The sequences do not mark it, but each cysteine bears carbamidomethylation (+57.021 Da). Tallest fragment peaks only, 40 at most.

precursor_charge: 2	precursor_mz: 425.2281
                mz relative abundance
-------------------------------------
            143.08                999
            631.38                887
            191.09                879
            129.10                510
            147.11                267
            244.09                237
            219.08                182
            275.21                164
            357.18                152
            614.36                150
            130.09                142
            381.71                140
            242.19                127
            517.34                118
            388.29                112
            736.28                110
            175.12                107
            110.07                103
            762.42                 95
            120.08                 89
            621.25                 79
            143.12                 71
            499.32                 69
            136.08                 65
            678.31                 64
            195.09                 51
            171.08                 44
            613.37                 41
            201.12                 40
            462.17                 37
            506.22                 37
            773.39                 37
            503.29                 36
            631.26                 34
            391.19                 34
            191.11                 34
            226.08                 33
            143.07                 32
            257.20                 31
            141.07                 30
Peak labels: 147.11 -> y(1) +K, 275.21 -> y(2) +K, 388.29 -> y(3) +L, 517.34 -> y(4) +E, 631.38 -> y(5) +N, 762.42 -> y(6) +M, 381.71 -> y(6)²⁺, 219.08 -> b(2) +SM, 462.17 -> b(4) +NE, 129.10 -> y(1)-H2O, 130.09 -> y(1)-NH3, 257.20 -> y(2)-H2O, 499.32 -> y(4)-H2O, 613.37 -> y(5)-H2O, 614.36 -> y(5)-NH3, 191.09 -> a(2), 226.08 -> internal NE-H2O, 242.19 -> internal LK, 244.09 -> internal NE, 357.18 -> internal NEL
Sequences that fit:
- SMNELKK, almost certain, 99%
Mods: none; Chemical formula: C35H64N10O12S; Mass error: -1.1 ppm; Bond coverage: 6 of 6; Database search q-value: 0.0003; Order not shown by the fragments: none

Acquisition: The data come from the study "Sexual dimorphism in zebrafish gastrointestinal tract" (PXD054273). The sample under study is from Danio rerio. Sample conditions: material: gastrointestinal tract. Proteolysis: trypsin. Peptides were fragmented with HCD and the spectra were recorded on Q Exactive HF.